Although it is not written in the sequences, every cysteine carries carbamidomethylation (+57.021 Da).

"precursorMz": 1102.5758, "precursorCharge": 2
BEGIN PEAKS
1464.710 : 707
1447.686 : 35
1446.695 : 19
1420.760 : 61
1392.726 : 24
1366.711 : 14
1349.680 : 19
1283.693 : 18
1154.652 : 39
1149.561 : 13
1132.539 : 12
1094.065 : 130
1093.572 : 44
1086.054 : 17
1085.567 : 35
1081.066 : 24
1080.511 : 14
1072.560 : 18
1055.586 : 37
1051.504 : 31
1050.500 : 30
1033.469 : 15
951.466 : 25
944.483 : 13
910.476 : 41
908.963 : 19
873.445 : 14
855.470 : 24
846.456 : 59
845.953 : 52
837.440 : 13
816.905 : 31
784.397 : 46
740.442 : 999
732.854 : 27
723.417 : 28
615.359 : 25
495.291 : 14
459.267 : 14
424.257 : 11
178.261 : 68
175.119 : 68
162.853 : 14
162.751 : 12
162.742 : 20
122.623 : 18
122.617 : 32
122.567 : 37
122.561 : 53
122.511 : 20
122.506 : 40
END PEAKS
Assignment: AALEENRHEVTVDPAIAAAAR
Confidence in the match: high
Close rivals: none
Mods: none
Error: +1.1 ppm
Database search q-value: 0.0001
Source protein: Quinolinate synthase (nadA, Q2JZX8)
Location: 294-314
Neutral mass: 2203.137 Da
Peak annotations:
- y1, 175.119
- y5, 459.267
- y8, 740.442
- y9, 855.470
- y11, 1055.586
- y12, 1154.652
- y13, 1283.693
- y14, 1420.760
- y16^2, 845.953
- y17^2, 910.476
- b7, 784.397
- b9, 1050.500
- b10, 1149.561
- b12, 1349.680
- b13, 1464.710
- b13^2, 732.854
- b15^2, 816.905
- b16^2, 873.445
- b17^2, 908.963
- b18^2, 944.483
- y8-NH3, 723.417
- y16-NH3^2, 837.440
- b9-NH3, 1033.469
- b10-NH3, 1132.539
- b13-H2O, 1446.695
- b13-NH3, 1447.686
- parent-H2O^2, 1093.572
- parent-NH3^2, 1094.065
- int. PAIAA, 424.257
- int. PAIAAA, 495.291
- y16^2 M+1, 846.456
- b9 M+1, 1051.504

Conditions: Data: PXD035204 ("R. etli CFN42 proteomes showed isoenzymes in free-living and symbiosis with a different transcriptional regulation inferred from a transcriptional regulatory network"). This one is from Rhizobium etli CFN 42. Experimental condition: strain: CFN42; material: free-living cells; setting: free-living culture; time: 6 h growth; medium: minimal medium with ammonium chloride and succinate. Protein digestion was performed with trypsin. MS instrument: LTQ | fragmentation: HCD.